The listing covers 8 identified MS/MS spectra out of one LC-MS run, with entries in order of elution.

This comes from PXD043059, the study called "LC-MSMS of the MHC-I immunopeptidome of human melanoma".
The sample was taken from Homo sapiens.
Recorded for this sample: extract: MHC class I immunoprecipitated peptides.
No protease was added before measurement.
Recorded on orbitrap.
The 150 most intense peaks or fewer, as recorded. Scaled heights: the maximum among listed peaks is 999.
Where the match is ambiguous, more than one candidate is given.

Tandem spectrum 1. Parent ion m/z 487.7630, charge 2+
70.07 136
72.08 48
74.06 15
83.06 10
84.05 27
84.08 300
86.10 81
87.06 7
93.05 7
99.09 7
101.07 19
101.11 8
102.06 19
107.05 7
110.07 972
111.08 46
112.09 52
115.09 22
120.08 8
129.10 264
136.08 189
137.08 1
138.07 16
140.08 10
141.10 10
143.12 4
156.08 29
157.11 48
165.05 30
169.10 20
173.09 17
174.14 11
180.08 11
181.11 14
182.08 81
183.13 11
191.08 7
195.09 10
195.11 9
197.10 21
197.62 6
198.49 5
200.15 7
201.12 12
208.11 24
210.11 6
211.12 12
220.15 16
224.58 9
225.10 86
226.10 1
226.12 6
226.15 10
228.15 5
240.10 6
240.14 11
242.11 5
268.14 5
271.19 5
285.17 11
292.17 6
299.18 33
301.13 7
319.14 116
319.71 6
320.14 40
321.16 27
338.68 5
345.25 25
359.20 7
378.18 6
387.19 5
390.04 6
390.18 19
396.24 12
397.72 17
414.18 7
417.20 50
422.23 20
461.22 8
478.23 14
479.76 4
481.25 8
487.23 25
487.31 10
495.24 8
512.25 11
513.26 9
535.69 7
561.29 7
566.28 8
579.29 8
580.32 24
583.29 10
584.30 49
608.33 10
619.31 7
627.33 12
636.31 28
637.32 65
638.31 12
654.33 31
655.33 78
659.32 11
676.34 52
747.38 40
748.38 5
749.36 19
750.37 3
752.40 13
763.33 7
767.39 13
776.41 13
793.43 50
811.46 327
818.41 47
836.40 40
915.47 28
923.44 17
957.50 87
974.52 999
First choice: RAAPPSGRY (0.90)
Formula: C42H67N15O12
Mass error: +2.1 ppm
Matched intensity: 33%
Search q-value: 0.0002
Source protein: Multiple epidermal growth factor-like domains protein 8 (MEGF8, Q7Z7M0)
Order not shown by the fragments: P5-S6, G7-R8
Ion assignments: 70.07 = Imm-P; 112.09 = Imm-R-17; 136.08 = Imm-Y; 137.08 = Imm-Y isotope; 182.08 = y1; 200.15 = a2; 211.12 = b2-17; 228.15 = b2; 271.19 = a3; 299.18 = b3; 321.16 = y2-17; 338.68 = y6^2; 378.18 = y3-17; 396.24 = b4; 579.29 = y5; 580.32 = b6; 659.32 = y6-17; 676.34 = y6; 747.38 = y7; 748.38 = y7 isotope; 776.41 = b8-17; 793.43 = b8; 818.41 = y8; 974.52 = precursor

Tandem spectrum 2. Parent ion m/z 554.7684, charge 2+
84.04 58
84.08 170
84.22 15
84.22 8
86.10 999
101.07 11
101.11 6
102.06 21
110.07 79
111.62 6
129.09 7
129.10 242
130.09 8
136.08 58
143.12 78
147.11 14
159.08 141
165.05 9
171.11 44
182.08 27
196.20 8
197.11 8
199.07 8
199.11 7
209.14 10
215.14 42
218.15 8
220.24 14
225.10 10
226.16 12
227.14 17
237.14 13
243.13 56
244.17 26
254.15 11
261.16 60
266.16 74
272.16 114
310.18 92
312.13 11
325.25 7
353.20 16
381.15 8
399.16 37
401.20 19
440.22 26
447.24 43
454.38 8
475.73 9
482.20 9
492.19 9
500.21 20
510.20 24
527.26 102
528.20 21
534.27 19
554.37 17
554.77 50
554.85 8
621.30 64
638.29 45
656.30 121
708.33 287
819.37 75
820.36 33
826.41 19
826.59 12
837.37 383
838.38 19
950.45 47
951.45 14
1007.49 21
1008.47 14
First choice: TGIESSSHKY (0.99)
Formula: C47H73N13O18
Mass error: +2.3 ppm
Matched intensity: 77%
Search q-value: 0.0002
Source protein: Delta(24)-sterol reductase (DHCR24, Q15392)
Order not shown by the fragments: none
Ion assignments: 84.04 = Imm-E-18; 84.08 = Imm-K-17; 86.10 = Imm-L/I; 101.11 = Imm-K; 102.06 = Imm-E; 110.07 = Imm-H; 136.08 = Imm-Y; 143.12 = internal-GI-28; 159.08 = b2; 171.11 = internal-GI; 182.08 = y1; 197.11 = internal-SH-28; 215.14 = internal-IE-28; 225.10 = internal-SH; 243.13 = internal-IE; 244.17 = a3; 254.15 = b3-18; 266.16 = internal-HK; 272.16 = b3; 310.18 = y2; 312.13 = internal-SSH; 353.20 = internal-SHK; 399.16 = internal-SSSH; 401.20 = b4; 440.22 = internal-SSHK; 447.24 = y3; 475.73 = y8^2; 534.27 = y4; 554.77 = precursor^2; 621.30 = y5; 708.33 = y6; 819.37 = y7-18; 837.37 = y7; 838.38 = y7 isotope; 950.45 = y8; 1007.49 = y9

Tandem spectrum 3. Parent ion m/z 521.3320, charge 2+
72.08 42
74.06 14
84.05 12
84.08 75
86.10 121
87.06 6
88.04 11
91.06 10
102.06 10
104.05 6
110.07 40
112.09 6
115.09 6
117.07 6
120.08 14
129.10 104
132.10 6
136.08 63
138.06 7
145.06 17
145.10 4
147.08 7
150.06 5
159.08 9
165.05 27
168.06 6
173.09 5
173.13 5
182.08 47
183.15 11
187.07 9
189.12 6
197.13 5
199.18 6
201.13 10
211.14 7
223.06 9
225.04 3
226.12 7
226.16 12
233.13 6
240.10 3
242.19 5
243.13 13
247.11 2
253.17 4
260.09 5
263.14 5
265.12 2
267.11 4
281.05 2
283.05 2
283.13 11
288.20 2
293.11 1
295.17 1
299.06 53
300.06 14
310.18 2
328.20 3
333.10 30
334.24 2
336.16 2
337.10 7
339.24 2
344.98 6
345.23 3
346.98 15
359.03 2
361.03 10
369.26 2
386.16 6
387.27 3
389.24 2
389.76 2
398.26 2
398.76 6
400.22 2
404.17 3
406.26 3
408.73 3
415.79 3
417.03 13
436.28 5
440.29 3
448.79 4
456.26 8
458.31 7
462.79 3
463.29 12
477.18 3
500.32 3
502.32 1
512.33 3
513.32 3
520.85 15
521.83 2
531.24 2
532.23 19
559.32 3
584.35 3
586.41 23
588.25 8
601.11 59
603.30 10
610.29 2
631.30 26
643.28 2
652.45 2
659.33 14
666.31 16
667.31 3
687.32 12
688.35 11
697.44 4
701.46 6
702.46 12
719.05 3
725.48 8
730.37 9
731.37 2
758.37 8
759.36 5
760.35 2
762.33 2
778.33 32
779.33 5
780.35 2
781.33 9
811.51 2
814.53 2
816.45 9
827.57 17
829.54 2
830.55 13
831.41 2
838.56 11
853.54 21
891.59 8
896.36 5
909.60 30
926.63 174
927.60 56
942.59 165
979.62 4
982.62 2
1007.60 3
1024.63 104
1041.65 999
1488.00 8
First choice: DALRKIRAV (0.90)
Formula: C45H84N16O12
Mass error: +3.8 ppm
Matched intensity: 51%
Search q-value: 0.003
Source protein: E3 ubiquitin-protein ligase BRE1A (RNF20, Q5VTR2)
Order not shown by the fragments: L3-R4
Ion assignments: 72.08 = Imm-V; 84.08 = Imm-K-17; 86.10 = Imm-L/I; 88.04 = a1; 112.09 = Imm-R-17; 159.08 = a2; 187.07 = b2; 189.12 = y2; 328.20 = y3-17; 345.23 = y3; 456.26 = b4; 458.31 = y4; 462.79 = b8^2; 512.33 = precursor-18^2; 584.35 = b5; 586.41 = y5; 697.44 = b6; 725.48 = y6-17; 838.56 = y7-17; 853.54 = b7; 909.60 = y8-17; 926.63 = y8; 1041.65 = precursor

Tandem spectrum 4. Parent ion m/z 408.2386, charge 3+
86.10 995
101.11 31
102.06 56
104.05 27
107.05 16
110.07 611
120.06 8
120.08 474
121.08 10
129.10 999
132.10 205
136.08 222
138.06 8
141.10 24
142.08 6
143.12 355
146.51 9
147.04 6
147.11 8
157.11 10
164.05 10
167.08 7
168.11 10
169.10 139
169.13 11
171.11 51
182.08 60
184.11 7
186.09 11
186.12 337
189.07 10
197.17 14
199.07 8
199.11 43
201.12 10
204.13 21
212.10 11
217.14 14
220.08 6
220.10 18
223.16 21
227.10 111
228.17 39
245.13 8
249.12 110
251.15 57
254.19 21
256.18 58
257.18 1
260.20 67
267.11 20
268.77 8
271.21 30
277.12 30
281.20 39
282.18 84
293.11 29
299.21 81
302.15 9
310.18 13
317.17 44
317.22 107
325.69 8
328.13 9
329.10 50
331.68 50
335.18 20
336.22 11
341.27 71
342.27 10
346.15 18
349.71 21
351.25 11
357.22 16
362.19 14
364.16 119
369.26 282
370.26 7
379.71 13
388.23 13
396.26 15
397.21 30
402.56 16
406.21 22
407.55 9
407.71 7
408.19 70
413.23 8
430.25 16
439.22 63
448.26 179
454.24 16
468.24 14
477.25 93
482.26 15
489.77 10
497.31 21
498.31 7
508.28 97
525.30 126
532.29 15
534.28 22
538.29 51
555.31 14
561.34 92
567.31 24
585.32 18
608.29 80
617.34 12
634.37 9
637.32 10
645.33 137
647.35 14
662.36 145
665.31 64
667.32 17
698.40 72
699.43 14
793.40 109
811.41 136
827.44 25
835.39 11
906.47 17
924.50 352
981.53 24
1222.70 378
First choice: KGIPEHLMGKL (0.99)
Formula: C55H95N15O14S
Mass error: +2.9 ppm
Matched intensity: 63%
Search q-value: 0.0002
Source protein: Lysine-specific demethylase 3B (KDM3B, Q7LBC6)
Order not shown by the fragments: K1-G2
Ion assignments: 86.10 = Imm-L/I; 101.11 = a1; 102.06 = Imm-E; 104.05 = Imm-M; 110.07 = Imm-H; 132.10 = y1; 141.10 = b3-18^2; 143.12 = internal-GI-28; 168.11 = b2-18; 169.10 = b2-17; 171.11 = internal-GI; 186.12 = b2; 199.11 = internal-PE-28; 217.14 = internal-LM-28; 223.16 = internal-HL-28; 227.10 = internal-PE; 245.13 = internal-LM; 251.15 = internal-HL; 260.20 = y2; 267.11 = internal-EH; 271.21 = a3; 281.20 = b3-18; 282.18 = b3-17; 299.21 = b3; 302.15 = internal-LMG; 317.17 = internal-MGK; 317.22 = y3; 331.68 = b6^2; 346.15 = internal-PEH-18; 349.71 = y6^2; 364.16 = internal-PEH; 379.71 = b7-17^2; 388.23 = b7^2; 396.26 = b4; 397.21 = internal-GIPE; 402.56 = precursor-17^3; 430.25 = y4-18; 439.22 = internal-HLMG; 448.26 = y4; 454.24 = y8-17^2; 477.25 = internal-IPEH; 482.26 = b9^2; 497.31 = a5; 498.31 = a5 isotope; 508.28 = b5-17; 525.30 = b5; 561.34 = y5; 608.29 = internal-PEHLM; 634.37 = a6; 645.33 = b6-17; 662.36 = b6; 665.31 = internal-PEHLMG; 698.40 = y6; 827.44 = y7; 924.50 = y8; 1222.70 = precursor

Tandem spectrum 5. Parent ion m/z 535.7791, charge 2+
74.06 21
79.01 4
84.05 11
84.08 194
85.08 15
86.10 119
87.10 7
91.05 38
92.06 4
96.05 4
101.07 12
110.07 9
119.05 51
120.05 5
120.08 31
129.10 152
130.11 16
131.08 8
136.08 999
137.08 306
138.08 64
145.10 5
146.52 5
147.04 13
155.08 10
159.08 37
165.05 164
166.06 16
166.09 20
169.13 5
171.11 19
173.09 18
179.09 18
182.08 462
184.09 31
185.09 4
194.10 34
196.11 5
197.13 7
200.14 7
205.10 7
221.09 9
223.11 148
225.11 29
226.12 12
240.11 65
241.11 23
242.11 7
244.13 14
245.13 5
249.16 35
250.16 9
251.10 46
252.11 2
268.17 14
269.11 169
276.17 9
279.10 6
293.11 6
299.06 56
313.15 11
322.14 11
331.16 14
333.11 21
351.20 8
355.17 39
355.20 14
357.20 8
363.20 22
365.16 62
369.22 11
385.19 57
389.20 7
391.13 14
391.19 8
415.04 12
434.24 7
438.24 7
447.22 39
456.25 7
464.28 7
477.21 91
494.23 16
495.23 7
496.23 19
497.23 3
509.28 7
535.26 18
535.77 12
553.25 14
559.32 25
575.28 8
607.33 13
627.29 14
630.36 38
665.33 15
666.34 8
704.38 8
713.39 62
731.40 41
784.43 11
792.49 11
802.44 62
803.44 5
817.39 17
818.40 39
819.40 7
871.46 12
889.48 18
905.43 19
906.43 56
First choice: KFSPVATASY (0.99)
Formula: C50H75N11O15
Mass error: -0.7 ppm
Matched intensity: 53%
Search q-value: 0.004
Source protein: DNA-directed RNA polymerases I and III subunit RPAC1 (POLR1C, O15160)
Order not shown by the fragments: K1-F2, P4-V5
Ion assignments: 74.06 = Imm-T; 84.08 = Imm-K-17; 85.08 = Imm-K-17 isotope; 120.08 = Imm-F; 131.08 = internal-AS-28; 136.08 = Imm-Y; 145.10 = internal-AT-28; 155.08 = internal-AT-18; 159.08 = internal-AS; 169.13 = internal-PV-28; 171.11 = internal-VA; 173.09 = internal-AT; 182.08 = y1; 185.09 = internal-SP; 197.13 = internal-PV; 226.12 = internal-ATA-18; 244.13 = internal-ATA; 245.13 = internal-ATA isotope; 251.10 = y2-18; 252.11 = y2-18 isotope; 268.17 = internal-PVA; 269.11 = y2; 276.17 = b2; 322.14 = y3-18; 331.16 = internal-ATAS; 355.20 = internal-SPVA; 357.20 = b7-18^2; 363.20 = b3; 369.22 = internal-PVAT; 494.23 = y5-18; 495.23 = y5-18 isotope; 559.32 = b5; 630.36 = b6; 713.39 = b7-18; 731.40 = b7; 784.43 = b8-18; 802.44 = b8; 803.44 = b8 isotope; 871.46 = b9-18; 889.48 = b9

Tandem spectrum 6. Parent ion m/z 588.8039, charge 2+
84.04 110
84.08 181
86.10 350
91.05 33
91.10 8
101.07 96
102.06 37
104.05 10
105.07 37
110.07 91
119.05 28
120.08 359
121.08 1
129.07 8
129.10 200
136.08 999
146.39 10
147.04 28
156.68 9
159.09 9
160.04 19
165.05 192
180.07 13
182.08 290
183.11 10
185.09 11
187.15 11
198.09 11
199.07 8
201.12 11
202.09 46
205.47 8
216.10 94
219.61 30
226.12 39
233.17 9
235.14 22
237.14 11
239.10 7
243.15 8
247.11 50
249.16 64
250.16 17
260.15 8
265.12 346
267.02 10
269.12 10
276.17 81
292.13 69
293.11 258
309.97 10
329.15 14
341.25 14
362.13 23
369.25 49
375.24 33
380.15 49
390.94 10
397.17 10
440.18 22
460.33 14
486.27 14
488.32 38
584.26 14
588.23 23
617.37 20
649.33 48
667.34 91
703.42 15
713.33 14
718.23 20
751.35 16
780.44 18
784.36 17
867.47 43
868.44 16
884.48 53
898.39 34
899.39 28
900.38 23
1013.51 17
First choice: YEFKVISQY (0.99)
Formula: C57H81N11O16
Mass error: +5.9 ppm
Matched intensity: 72%
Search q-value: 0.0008
Source protein: Poly [ADP-ribose] polymerase 2 (PARP2, Q9UGN5)
Order not shown by the fragments: K4-V5
Ion assignments: 84.04 = Imm-E-18; 84.08 = Imm-K-17; 86.10 = Imm-L/I; 101.07 = Imm-Q; 102.06 = Imm-E; 120.08 = Imm-F; 121.08 = Imm-F isotope; 136.08 = Imm-Y; 182.08 = y1; 183.11 = internal-IS-18; 198.09 = internal-SQ-18; 201.12 = internal-IS; 216.10 = internal-SQ; 265.12 = a2; 276.17 = internal-FK; 292.13 = y2-18; 293.11 = b2; 341.25 = internal-KVI; 375.24 = internal-FKV; 380.15 = y3-17; 397.17 = y3; 440.18 = b3; 488.32 = internal-FKVI; 649.33 = b5-18; 667.34 = b5; 780.44 = b6; 867.47 = b7; 884.48 = y7; 1013.51 = y8

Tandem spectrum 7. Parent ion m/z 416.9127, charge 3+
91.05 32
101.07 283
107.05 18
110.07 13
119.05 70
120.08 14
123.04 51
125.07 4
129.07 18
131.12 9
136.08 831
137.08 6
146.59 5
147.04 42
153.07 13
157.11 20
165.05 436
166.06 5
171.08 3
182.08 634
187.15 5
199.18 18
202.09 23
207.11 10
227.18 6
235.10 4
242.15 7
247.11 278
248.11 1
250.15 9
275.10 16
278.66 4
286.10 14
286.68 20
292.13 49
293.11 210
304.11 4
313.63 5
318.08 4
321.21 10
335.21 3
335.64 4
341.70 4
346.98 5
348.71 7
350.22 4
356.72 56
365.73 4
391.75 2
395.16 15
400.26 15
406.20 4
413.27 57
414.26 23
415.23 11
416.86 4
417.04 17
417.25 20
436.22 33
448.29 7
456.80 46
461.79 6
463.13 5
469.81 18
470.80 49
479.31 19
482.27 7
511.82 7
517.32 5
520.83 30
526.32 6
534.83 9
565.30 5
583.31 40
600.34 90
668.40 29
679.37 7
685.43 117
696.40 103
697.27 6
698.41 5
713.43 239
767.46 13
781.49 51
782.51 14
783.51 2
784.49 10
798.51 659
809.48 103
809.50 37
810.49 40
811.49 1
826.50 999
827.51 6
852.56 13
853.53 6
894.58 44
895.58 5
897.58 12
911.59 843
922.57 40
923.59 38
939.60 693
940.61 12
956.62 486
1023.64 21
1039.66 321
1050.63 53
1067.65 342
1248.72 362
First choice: RWRTILLQY (0.99)
Formula: C59H93N17O13
Mass error: +1.9 ppm
Matched intensity: 75%
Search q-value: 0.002
Source protein: Nucleobindin-2 (NUCB2, P80303)
Order not shown by the fragments: R1-R3
Ion assignments: 101.07 = Imm-Q; 136.08 = Imm-Y; 137.08 = Imm-Y isotope; 182.08 = y1; 199.18 = internal-IL-28; 227.18 = internal-IL; 242.15 = internal-LQ; 250.15 = b3^2; 292.13 = y2-18; 293.11 = y2-17; 348.71 = b5-17^2; 406.20 = y3-17; 461.79 = b7-17^2; 482.27 = b3-17; 583.31 = b4-17; 600.34 = b4; 685.43 = a5; 696.40 = b5-17; 713.43 = b5; 798.51 = a6; 809.48 = b6-17; 810.49 = b6-17 isotope; 811.49 = b6-17 2nd isotope; 826.50 = b6; 827.51 = b6 isotope; 911.59 = a7; 922.57 = b7-17; 939.60 = b7; 940.61 = b7 isotope; 1039.66 = a8; 1050.63 = b8-17; 1067.65 = b8; 1248.72 = precursor

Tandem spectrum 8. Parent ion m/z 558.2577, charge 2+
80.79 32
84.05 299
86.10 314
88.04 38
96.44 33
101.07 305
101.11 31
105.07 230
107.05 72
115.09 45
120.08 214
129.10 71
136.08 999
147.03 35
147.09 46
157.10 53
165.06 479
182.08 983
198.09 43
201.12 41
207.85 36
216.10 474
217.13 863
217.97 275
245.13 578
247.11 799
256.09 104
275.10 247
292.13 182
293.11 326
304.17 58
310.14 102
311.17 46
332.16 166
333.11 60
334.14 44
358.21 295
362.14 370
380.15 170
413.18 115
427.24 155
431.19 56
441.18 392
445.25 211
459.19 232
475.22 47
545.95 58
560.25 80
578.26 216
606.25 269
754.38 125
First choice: (-17.03)-QYSPFLSQY (0.99)
Formula: C54H70N10O16
Mass error: +3.3 ppm
Matched intensity: 81%
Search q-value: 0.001
Source protein: Serine/threonine-protein kinase SIK2 (SIK2, Q9H0K1)
Order not shown by the fragments: Q1-Y2, L6-S7
Ion assignments: 84.05 = a1; 86.10 = Imm-L/I; 101.07 = Imm-Q; 120.08 = Imm-F; 136.08 = Imm-Y; 182.08 = y1; 198.09 = internal-SQ-18; 201.12 = internal-LS; 216.10 = internal-SQ; 217.13 = internal-PF-28; 245.13 = internal-PF; 247.11 = a2; 275.10 = b2; 292.13 = y2-18; 293.11 = y2-17; 310.14 = y2; 332.16 = internal-SPF; 334.14 = a3; 358.21 = internal-PFL; 362.14 = b3; 380.15 = y3-17; 431.19 = a4; 441.18 = b4-18; 445.25 = internal-SPFL; 459.19 = b4; 578.26 = a5; 606.25 = b5; 754.38 = y6